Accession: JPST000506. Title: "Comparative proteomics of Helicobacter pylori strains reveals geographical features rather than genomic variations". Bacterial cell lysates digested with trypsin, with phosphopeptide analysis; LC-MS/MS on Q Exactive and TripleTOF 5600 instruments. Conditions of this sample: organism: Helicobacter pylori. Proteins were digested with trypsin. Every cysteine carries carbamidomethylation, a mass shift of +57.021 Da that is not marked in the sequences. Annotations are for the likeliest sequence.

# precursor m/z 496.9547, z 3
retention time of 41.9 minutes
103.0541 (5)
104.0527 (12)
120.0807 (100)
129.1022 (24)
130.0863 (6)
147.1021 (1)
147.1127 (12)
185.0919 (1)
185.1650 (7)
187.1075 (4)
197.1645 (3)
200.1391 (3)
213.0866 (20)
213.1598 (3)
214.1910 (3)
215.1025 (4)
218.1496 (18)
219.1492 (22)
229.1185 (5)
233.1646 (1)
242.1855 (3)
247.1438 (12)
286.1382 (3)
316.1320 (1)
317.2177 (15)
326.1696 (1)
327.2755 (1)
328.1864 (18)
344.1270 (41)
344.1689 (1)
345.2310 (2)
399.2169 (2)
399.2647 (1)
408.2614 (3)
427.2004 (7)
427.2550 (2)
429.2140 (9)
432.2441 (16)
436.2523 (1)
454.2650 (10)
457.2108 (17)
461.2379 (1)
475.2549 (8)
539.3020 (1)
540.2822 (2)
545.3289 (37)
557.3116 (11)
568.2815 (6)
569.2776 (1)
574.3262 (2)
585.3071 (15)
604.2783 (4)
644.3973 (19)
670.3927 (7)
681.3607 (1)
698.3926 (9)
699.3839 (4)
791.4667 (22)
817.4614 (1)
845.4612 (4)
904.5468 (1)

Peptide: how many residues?
Residues: 13.

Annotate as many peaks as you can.
imm(M): 104.0527
imm(F): 120.0807
y1-H2O: 129.1022
y1-NH3: 130.0863
y1: 147.1127
internal PD-CO: 185.0919
internal VI-CO: 185.1650
internal DV-CO: 187.1075
y2-H2O: 200.1391
internal PD: 213.0866
internal VI: 213.1598
a2: 214.1910
internal DV: 215.1025
y2: 218.1496
internal FV-CO: 219.1492
internal ID: 229.1185
b2: 242.1855
internal FV: 247.1438
internal DVA: 286.1382
y3: 317.2177
internal IPD: 326.1696
internal VID: 328.1864
internal PDM: 344.1270
internal IDVA: 399.2169
internal VIDV: 427.2550
y4: 432.2441
b4-H2O: 436.2523
b4: 454.2650
internal IPDM: 457.2108
internal FVID: 475.2549
y5: 545.3289
a5: 557.3116
b5-NH3: 568.2815
b5-NH3 isotope: 569.2776
b5: 585.3071
internal PDMIF: 604.2783
y6: 644.3973
a6: 670.3927
b6-NH3: 681.3607
b6: 698.3926
b6 isotope: 699.3839
y7: 791.4667
a7: 817.4614
b7: 845.4612
y8: 904.5468

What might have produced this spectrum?
KIPDMIFVIDVAK
Certainty: 99%
Next best: none close

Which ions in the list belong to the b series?
b2, b4, b5, b6 and b7.

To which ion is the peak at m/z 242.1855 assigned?
The ion at m/z 242.1855 is b2, corresponding to the first 2 residues (KI), charge 1+.

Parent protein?
Small ribosomal subunit protein uS2 (rpsB, P56009, Helicobacter pylori), residues 154 to 166.